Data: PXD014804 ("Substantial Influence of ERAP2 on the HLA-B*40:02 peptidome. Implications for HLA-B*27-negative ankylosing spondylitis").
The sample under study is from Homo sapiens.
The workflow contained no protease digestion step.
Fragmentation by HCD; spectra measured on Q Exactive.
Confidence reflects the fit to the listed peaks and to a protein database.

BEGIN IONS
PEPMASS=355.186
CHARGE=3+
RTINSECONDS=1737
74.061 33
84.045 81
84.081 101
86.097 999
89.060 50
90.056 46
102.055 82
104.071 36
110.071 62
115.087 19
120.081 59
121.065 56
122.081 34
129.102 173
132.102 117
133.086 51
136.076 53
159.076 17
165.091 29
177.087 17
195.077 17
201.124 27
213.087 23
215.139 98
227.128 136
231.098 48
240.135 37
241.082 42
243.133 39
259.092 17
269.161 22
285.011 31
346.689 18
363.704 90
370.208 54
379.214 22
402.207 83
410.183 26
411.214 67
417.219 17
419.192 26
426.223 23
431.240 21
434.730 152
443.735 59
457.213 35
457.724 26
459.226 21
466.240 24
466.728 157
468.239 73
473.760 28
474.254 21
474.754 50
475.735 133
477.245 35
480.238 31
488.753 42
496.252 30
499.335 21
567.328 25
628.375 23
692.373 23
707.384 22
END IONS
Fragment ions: 132.102 y1; 692.373 y5; 346.689 y5^2+; 411.214 y6^2+; 475.735 y7^2+; 243.133 b2; 466.728 b7^2+; 499.335 y4-CH4SO; 628.375 y5-CH4SO; 379.214 y6-CH4SO^2+; 402.207 y6-H2O^2+; 443.735 y7-CH4SO^2+; 457.724 b7-H2O^2+; 215.139 a2; 231.098 EE-CO internal; 241.082 EE-H2O internal; 259.092 EE internal; 84.045 imm(E-H2O); 84.081 imm(K-NH3); 86.097 imm(L/I); 102.055 imm(E)
Interpretation: LEEEM(ox)RKI
Match confidence: medium
Next best: LEEEM(ox)RKL (very low)
Measured neutral mass: 1062.536 Da